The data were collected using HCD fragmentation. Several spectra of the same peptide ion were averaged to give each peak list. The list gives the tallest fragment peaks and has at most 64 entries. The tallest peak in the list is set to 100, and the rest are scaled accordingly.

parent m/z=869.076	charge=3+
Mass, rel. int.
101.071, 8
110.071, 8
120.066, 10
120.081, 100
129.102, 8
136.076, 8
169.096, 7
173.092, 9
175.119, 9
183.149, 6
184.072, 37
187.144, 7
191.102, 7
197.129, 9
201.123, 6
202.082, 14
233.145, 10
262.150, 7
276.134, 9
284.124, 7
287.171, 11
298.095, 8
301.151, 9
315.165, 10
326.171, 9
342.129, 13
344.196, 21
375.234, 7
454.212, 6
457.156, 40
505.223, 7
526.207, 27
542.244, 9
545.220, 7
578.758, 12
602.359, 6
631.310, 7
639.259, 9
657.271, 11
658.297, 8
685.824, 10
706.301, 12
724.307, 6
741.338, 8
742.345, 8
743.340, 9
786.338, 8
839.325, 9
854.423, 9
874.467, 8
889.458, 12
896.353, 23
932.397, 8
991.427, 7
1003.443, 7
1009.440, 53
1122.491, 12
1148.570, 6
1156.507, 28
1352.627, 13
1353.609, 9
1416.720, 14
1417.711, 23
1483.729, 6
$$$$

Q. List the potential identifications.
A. HC[Carbamidomethyl]VEPTN[Deamidated]GLFITLPEDDLSFQAT
Match probability: 99%

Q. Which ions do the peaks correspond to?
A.
m/z 101.07: immonium Q
m/z 110.07: immonium H
m/z 120.07: y1
m/z 120.08: immonium F
m/z 173.09: y2-18
m/z 191.10: y2
m/z 201.12: int. LS
m/z 276.13: int. FQ
m/z 298.10: b2
m/z 301.15: y3-18
m/z 326.17: int. VEP
m/z 342.13: int. PED
m/z 457.16: int. PEDD
m/z 505.22: b9^2
m/z 526.21: b4
m/z 578.76: b10^2
m/z 631.31: int. PTN[Deamidated]GLF
m/z 657.27: int. PEDDLS
m/z 685.82: b12^2
m/z 706.30: b6-18
m/z 724.31: b6
m/z 839.33: b7
m/z 896.35: b8
m/z 991.43: b9-18
m/z 1009.44: b9
m/z 1122.49: y10
m/z 1156.51: b10
m/z 1352.63: b12-18
m/z 1353.61: b12-17
m/z 1483.73: b13

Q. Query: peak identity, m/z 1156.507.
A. The peak at m/z 1156.507 is assigned to b10, which represents the first 10 residues (HCVEPTNGLF), charge 1+.

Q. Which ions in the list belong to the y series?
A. y1, y2 and y10.

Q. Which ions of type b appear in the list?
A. b2, b4, b6, b7, b8, b9, b10, b12 and b13.

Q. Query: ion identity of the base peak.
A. The ion at m/z 120.081 is immonium F, corresponding to the immonium ion of phenylalanine.